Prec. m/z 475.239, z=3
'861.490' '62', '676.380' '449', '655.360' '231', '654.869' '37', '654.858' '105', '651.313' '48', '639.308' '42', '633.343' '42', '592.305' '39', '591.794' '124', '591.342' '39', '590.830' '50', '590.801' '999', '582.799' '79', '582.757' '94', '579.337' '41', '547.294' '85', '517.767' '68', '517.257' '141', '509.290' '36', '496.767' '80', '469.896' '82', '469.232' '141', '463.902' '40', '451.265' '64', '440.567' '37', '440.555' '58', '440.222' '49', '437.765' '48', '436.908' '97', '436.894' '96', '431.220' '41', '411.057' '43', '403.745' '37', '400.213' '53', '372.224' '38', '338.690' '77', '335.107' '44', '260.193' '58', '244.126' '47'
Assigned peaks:
  260.193 y2 +LK
  517.257 y8++
  590.801 y9++ +F
  436.894 y10+++ +K
  244.126 b2 +DK
  582.757 b9++
  639.308 b10++ +L
  469.232 prec-H2O+++
Best hit: DKFNRNMEELK
Probability: 90%
Alternatives: nothing close
PTMs: none; Molecular formula: C60H98N18O20S; Monoisotopic mass: 1422.6925 Da; Matched intensity: 40%; Bonds covered: 5 of 10; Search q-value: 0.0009; Protein: Apolipoprotein A-IV (Apoa4, P06728); Species: Mus musculus; Neutral mass: 1422.695 Da; Order taken from the database: N4-E9

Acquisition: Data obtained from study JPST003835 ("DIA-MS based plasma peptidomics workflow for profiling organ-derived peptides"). Derived from Mus musculus. These peptides were analyzed without prior protease digestion. Acquisition was done on timsTOF HT.